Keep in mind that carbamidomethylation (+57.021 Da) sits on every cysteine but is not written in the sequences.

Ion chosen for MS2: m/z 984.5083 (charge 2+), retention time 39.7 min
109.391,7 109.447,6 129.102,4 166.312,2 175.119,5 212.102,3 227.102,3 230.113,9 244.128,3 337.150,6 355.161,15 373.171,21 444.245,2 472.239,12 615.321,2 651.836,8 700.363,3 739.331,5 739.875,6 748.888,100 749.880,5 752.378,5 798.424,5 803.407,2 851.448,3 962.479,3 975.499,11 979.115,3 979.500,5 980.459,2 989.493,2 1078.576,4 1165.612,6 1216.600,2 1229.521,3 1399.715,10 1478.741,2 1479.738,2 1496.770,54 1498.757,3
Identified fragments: 175.119: y1+, 615.321: y5+, 752.378: y6+, 851.448: y7+, 979.500: y8+, 1078.576: y9+, 1165.612: y10+, 651.836: y11++, 1399.715: y12+, 700.363: y12++, 1496.770: y13+, 748.888: y13++, 798.424: y14++, 373.171: b3+, 472.239: b4+, 803.407: b7+, 962.479: y8-NH3+, 1479.738: y13-NH3+, 227.102: b2-H2O+, 355.161: b3-H2O+, 444.245: a4+, 975.499: prec-H2O++, 212.102: TQ-H2O internal, 230.113: TQ internal
Matches:
- [+42.0106]-TTQVPPHSVQVHTTTHR, high, 99%
Mods: acetylation on the N-terminus; Formula: C84H134N28O27; Matched intensity: 83%; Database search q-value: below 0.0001; Measured neutral mass: 1967.002 Da; Stretches of unproven order: T1-Q3, T13-H16

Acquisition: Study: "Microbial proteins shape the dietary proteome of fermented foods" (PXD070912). Experimental condition: material: tempeh; extract: SDS lysate, S-Trap tryptic peptides. The proteins had been digested by trypsin. Run on Orbitrap Exploris 480, fragmented with HCD.